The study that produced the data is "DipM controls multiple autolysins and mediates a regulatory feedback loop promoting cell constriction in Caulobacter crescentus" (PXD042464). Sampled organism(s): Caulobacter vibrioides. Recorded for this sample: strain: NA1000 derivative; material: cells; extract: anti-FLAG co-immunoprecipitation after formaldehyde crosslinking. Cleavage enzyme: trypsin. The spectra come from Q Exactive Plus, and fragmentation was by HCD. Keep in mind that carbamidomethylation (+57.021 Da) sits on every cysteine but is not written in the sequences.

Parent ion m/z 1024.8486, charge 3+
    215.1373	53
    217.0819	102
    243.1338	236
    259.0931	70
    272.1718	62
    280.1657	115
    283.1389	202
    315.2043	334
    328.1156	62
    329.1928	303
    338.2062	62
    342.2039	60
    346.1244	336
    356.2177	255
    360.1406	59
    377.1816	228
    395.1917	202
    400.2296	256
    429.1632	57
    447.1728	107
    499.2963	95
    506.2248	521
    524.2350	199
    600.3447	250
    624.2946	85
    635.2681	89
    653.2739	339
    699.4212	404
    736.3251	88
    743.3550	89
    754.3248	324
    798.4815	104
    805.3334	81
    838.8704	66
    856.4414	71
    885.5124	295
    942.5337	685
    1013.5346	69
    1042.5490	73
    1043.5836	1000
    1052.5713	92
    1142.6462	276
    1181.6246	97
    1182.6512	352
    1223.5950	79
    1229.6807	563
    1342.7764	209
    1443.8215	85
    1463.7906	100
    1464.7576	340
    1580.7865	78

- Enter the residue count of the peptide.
  It contains 31 residues.

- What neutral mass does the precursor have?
  3071.524 Da, which is the difference m/z − 1.00728 multiplied by 3.

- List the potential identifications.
  (pyro)-QPVSEETSEPATTSTTTLSVTGSVVTVAGPR, secure, 99%

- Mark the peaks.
  1043.58 y11 | 942.53 y10 | 1229.68 y13 | 506.22 b5-H2O | 653.27 b6 | 346.12 int SEE | 754.32 b7 | 329.19 y3 | 885.51 y9 | 1142.65 y12 | 400.23 y4 | 600.34 y6 | 377.18 b4-H2O | 1342.78 y14 | 395.19 b4 | 524.24 b5 | 280.17 a3 | 447.17 int SEET | 798.48 y8 | 217.08 int SE | 499.30 y5 | 635.27 b6-H2O | 1443.82 y15 | 259.09 int EE | 272.17 y2 | 328.12 int SEE-H2O | 360.14 int EET | 215.14 int TL

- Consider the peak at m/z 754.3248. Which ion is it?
  Ion: b7. m/z: 754.3248. Corresponds to the first 7 residues (QPVSEET), charge 1+.

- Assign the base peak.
  m/z 1043.5836 is assigned as y11, that is, the last 11 residues (TGSVVTVAGPR), charge 1+.

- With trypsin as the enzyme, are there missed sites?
  There are none.

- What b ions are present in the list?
  b4, b5, b6 and b7.